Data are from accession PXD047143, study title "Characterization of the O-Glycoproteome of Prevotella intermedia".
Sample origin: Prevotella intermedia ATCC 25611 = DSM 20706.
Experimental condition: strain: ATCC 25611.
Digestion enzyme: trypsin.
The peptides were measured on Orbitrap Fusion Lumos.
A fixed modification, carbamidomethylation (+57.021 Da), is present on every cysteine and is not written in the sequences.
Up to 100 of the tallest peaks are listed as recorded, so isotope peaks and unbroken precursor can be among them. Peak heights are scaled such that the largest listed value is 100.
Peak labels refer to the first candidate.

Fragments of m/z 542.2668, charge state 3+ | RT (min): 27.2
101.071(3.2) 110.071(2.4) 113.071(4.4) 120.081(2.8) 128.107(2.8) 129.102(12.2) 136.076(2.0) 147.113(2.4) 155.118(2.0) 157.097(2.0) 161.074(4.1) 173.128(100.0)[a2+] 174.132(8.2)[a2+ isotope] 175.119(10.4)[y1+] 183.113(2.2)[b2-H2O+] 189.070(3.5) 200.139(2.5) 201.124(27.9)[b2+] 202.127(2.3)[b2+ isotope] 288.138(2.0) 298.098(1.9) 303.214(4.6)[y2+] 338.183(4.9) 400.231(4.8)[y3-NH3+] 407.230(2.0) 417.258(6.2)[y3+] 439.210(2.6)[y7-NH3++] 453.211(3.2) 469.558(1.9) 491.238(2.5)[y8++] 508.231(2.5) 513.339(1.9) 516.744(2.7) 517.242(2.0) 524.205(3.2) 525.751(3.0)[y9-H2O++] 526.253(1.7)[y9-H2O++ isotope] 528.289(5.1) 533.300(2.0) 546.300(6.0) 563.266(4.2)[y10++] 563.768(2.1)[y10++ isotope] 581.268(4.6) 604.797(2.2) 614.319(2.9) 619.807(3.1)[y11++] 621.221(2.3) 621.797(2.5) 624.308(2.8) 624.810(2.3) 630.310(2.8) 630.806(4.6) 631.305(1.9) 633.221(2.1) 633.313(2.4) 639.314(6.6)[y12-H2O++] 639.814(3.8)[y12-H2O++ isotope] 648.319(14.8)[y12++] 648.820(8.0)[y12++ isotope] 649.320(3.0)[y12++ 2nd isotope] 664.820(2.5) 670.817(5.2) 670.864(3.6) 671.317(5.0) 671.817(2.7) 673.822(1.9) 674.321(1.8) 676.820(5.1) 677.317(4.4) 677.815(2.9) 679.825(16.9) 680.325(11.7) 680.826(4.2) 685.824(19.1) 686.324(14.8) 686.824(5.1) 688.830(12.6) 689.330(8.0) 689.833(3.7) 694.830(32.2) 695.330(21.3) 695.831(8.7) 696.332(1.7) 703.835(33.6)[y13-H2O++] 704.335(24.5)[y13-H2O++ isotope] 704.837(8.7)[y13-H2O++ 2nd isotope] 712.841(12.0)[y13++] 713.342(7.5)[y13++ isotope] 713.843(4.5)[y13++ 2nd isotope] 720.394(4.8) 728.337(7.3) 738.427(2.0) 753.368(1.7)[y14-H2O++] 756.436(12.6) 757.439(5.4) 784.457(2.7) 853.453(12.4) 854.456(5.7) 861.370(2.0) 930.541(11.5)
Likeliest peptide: TVEGLGSSNPIENKR, carrying an aluminium ion in place of three protons (+23.958 Da) at an undetermined site (90%)
Neutral mass: 1623.779 Da